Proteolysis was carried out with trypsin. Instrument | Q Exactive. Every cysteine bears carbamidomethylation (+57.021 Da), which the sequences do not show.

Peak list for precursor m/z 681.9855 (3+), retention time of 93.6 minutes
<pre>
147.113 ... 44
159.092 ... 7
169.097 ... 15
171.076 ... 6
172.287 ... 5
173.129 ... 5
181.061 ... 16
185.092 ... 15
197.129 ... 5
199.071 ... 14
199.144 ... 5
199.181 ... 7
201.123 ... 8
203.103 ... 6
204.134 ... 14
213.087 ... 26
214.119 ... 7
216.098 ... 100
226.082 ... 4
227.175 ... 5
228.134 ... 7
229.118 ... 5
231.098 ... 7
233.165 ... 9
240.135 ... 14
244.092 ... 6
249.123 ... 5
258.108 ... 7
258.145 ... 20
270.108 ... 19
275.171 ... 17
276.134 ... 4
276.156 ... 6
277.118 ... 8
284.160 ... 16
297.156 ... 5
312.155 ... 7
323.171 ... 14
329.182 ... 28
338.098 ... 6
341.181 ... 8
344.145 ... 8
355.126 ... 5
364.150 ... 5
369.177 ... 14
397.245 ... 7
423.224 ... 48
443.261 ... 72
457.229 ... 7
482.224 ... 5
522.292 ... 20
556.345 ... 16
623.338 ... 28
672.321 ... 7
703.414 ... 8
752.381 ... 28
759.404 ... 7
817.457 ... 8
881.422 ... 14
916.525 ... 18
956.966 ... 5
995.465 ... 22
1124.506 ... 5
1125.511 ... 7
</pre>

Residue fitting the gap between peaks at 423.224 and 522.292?
Observed difference: 99.068. Matching residue: valine (V). Residue mass: 99.068.

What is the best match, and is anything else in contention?
TNLLDDFTENEETVFEK - 0.99

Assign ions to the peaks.
y1 at 147.113, internal-TV-CO at 173.129, b2-NH3 at 199.071, internal-LL-CO at 199.181, internal-TV at 201.123, internal-TE-CO at 203.103, internal-TE-H2O at 213.087, b2 at 216.098, internal-EN-H2O at 226.082, internal-LL at 227.175, internal-NL at 228.134, internal-LD at 229.118, internal-TE at 231.098, internal-EN at 244.092, internal-FT at 249.123, y2-H2O at 258.145, y2 at 276.156, internal-FE at 277.118, b3-NH3 at 312.155, b3 at 329.182, internal-LDD at 344.145, internal-DFT at 364.150, y3 at 423.224, internal-LLDD at 457.229, y4 at 522.292, y5 at 623.338, b6 at 672.321, y6 at 752.381, y7 at 881.422, y8 at 995.465, y9 at 1124.506, y9 M+1 at 1125.511

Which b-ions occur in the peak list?
b2, b3 and b6.

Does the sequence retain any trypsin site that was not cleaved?
Zero.

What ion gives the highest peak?
The peak at m/z 216.098 comes from b2, that is, the first 2 residues (TN), charge 1+.